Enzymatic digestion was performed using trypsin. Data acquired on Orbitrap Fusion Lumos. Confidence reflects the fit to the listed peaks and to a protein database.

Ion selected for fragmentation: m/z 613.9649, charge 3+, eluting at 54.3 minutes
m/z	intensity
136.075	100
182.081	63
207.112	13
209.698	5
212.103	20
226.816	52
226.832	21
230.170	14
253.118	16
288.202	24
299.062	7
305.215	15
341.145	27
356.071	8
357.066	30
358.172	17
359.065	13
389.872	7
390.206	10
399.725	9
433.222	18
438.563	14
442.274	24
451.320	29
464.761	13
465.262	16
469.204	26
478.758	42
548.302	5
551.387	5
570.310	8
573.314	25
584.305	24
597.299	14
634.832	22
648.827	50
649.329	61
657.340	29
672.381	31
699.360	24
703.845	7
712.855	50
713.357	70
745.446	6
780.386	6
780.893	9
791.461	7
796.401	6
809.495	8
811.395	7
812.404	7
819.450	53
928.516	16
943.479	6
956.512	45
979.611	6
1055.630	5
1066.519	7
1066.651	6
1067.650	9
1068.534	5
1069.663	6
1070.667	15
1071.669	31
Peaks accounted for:
ion	m/z
imm(Y)	136.075
b9²⁺ 13C	713.357
y1	182.081
b8²⁺ 13C	649.329
b4	819.450
b9²⁺	712.855
b8²⁺	648.827
b5	956.512
b5²⁺	478.758
b3	672.381
int. PNE	341.145
int. PNEQ	469.204
b2	573.314
b1	442.274
b7²⁺	584.305
y2	253.118
a5	928.516
intact tag	305.215
b9-H2O²⁺	703.845
Matches: {"[TMTpro]-HMVFHPNEQYAY": "99%"}
PTMs: a TMTpro tag on the N-terminus
Elemental formula: C79[13C]7H119N19[15N]2O22S
Monoisotopic mass: 1838.8735 Da
Mass error: -0.3 ppm
Termini: one end was not made by the enzyme
Order not shown by the fragments: P6-N7